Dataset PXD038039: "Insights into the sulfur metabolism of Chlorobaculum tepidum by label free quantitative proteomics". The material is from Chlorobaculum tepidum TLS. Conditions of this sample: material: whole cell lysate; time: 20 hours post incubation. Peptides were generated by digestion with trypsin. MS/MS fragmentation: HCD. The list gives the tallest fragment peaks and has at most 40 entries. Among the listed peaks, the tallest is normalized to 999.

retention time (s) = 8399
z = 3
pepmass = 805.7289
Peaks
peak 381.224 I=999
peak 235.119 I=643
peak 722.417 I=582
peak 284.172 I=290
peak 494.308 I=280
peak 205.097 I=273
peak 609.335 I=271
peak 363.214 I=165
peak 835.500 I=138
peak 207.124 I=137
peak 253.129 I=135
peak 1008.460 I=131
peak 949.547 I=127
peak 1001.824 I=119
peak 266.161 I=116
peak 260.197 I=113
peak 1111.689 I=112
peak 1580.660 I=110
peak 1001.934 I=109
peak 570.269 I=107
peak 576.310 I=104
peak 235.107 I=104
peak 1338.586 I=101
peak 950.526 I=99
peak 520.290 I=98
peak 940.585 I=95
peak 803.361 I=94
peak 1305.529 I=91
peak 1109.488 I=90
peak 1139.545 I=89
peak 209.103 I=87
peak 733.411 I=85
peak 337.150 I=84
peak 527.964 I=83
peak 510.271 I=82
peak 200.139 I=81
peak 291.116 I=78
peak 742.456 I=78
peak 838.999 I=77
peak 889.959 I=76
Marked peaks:
mz,ion
284.172,y2+ +HK
381.224,y3+ +P
494.308,y4+ +L
609.335,y5+ +D
722.417,y6+ +L
835.500,y7+ +I
949.547,y8+ +N
205.097,b2+ +GF
1008.460,b9+
1338.586,b12+ +TND
266.161,y2-H2O+
363.214,y3-H2O+
207.124,PH-CO internal
209.103,HA internal
235.107,AY internal
235.119,PH internal
Rank 1: GFMTTVHAYTNDQNILDLPHK
Probability correct: 99%
Next best: none close
Modifications: none | Error: -1.7 ppm | Bond coverage: 10 of 20